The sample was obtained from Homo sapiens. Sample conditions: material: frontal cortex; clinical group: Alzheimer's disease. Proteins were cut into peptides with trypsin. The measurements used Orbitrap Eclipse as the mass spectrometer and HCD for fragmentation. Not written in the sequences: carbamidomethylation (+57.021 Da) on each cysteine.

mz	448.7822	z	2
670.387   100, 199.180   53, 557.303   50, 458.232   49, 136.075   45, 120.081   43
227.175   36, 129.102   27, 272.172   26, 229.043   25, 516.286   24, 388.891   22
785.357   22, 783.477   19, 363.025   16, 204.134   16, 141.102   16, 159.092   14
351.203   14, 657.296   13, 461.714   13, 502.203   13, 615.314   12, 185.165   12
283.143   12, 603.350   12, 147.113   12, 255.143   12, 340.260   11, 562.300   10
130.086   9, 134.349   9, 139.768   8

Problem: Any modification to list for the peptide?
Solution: None to report.

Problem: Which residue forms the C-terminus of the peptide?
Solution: R = arginine.

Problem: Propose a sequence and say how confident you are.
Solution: ILLVGEPR
Estimated confidence: very strong

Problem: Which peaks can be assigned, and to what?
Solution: {"199.18": "a2", "227.18": "b2", "255.14": "y2-NH3", "272.17": "y2", "340.26": "b3", "458.23": "y4", "557.30": "y5", "670.39": "y6", "783.48": "y7"}

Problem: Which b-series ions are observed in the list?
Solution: b2 and b3.

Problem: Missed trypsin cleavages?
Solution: No missed sites.